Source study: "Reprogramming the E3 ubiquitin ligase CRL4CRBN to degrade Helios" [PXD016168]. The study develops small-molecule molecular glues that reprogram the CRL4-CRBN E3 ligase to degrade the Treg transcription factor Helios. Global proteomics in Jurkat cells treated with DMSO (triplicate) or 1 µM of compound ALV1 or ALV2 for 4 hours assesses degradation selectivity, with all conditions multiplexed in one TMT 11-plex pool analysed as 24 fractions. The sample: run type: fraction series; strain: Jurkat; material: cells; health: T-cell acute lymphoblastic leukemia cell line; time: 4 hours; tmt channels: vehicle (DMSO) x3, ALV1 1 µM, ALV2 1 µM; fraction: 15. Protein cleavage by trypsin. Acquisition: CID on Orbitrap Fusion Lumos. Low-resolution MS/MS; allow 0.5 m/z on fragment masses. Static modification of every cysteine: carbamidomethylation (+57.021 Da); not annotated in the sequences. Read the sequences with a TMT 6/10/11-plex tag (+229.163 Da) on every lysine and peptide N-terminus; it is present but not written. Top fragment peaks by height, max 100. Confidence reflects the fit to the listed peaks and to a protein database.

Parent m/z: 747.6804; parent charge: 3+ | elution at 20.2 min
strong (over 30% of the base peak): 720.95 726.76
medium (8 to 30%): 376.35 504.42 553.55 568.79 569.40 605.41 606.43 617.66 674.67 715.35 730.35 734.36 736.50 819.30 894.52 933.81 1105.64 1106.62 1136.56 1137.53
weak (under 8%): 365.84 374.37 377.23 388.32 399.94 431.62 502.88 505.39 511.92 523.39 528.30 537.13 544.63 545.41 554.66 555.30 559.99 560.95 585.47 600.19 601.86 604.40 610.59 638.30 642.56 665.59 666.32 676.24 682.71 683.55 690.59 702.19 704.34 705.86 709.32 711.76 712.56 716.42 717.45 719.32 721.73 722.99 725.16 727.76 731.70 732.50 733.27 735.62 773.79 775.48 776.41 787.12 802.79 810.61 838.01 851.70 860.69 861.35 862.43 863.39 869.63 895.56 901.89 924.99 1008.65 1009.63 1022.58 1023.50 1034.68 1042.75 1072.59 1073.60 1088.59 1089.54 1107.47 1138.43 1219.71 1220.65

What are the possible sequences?
FM[+15.9949]NHSCNPNCETQK (prob. 99%)

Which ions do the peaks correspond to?
y1+: 376.35
y2+: 504.42
y2+ isotope: 505.39
y7++: 553.55
b7++: 568.79
y3+: 605.41
y3+ isotope: 606.43
b8++: 617.66
b9++: 674.67
b4+: 775.48
b4+ isotope: 776.41
b11++: 819.30
b5+: 862.43
b5+ isotope: 863.39
y5+: 894.52
y5+ isotope: 895.56
b13++: 933.81
y6+: 1008.65
y6+ isotope: 1009.63
b6+: 1022.58
y7+: 1105.64
b7+: 1136.56
y8+: 1219.71

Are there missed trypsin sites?
Zero.

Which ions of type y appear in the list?
y1, y2, y3, y5, y6, y7 and y8.

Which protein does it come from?
Histone-lysine N-methyltransferase NSD3 (NSD3, Q9BZ95), residues 1221 to 1234.

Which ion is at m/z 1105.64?
m/z 1105.64 is assigned as y7+, that is, the last 7 residues (PNCETQK), charge 1+.